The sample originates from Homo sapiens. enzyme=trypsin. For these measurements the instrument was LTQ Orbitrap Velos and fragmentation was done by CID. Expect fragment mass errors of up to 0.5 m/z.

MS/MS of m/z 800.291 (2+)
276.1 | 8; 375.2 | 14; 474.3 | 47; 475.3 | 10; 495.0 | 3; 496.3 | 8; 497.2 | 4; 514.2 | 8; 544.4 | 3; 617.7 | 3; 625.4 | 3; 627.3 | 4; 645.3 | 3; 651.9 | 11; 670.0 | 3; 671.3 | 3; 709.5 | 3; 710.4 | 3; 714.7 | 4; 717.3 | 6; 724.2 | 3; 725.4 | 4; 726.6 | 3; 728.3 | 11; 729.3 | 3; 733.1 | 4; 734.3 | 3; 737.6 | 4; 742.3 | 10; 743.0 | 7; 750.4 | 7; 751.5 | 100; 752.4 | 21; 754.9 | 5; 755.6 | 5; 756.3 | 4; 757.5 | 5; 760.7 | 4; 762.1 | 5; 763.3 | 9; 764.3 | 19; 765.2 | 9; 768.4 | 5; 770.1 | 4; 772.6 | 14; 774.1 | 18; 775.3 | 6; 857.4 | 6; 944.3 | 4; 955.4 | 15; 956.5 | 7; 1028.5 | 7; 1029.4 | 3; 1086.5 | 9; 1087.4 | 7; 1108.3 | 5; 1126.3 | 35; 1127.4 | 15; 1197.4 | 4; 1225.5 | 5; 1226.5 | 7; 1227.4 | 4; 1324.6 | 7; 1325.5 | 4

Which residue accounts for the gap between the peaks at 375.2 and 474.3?
Observed 99.1, residue mass 99.1, matched to valine (V).

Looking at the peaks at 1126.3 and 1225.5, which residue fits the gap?
The spacing comes out at 99.2. That corresponds to valine (V), residue mass 99.1.

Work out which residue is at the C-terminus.
R = arginine.

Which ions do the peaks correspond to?
276.1,y2 +TR
375.2,y3 +V
474.3,y4 +V
717.3,y5 +Y[Phospho]
955.4,y7 +T[Phospho]G
1086.5,y8 +M
651.9,y10²⁺ +SE
514.2,b5
645.3,b6 +M
1126.3,b9 +T[Phospho]GY[Phospho]
1225.5,b10 +V
1324.6,b11 +V
756.3,y6-H2O
857.4,y7-H3PO4
496.3,b5-H2O
627.3,b6-H2O
728.3,b7-H3PO4
1108.3,b9-H2O
1226.5,b11-H3PO4
751.5,p-H3PO4²⁺
475.3,y4 isotope
729.3,b7-H3PO4 isotope
956.5,y7 isotope
1087.4,y8 isotope
1227.4,b11-H3PO4 isotope
1325.5,b11 isotope

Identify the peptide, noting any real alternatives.
[Gln->pyro-Glu]-QADSEMT[Phospho]GY[Phospho]VVTR, high

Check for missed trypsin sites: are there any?
Count: 0.